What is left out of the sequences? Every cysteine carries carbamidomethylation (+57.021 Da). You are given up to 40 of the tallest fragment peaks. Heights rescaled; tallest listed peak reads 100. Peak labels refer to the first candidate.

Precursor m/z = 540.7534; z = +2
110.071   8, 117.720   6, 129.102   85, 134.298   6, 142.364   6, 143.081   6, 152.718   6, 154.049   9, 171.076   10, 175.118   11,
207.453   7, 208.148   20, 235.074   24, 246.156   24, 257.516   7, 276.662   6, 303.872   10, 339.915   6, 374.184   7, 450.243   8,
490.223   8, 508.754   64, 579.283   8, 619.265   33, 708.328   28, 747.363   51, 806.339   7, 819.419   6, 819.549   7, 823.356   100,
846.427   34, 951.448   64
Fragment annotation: 175.118 y1, 246.156 y2, 490.223 y4, 619.265 y5, 747.363 y6, 374.184 y6(2+), 846.427 y7, 235.074 b2, 171.076 b2-CH4SO, 508.754 parent-CH4SO(2+)
Proposed peptide: SM(ox)VKEDEAR - firm
Formula: C42H73N13O18S; Source protein: ADP-ribosylation factor-binding protein GGA3 (GGA3, Q9NZ52); Location: 199-207; Precursor neutral mass: 1079.492 Da; Order not fixed by the main ion series: S1-M2, D6-E7
Probable second peptide in the scan: KKDEEFQR, charge 2, m/z 540.28; its peaks: 450.243 y3, 579.283 y4, 708.328 y5, 823.356 y6, 951.448 y7

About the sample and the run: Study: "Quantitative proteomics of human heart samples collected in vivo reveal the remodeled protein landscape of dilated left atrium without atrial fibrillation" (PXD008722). The sample was obtained from Homo sapiens. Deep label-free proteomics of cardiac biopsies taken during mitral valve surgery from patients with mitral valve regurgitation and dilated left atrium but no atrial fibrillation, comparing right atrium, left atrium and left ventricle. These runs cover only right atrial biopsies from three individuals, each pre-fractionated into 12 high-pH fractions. Experimental condition: material: right atrium biopsy; clinical group: mitral valve regurgitation; fraction: 4. The proteins had been digested by trypsin. MS/MS on Q Exactive, fragmentation by HCD.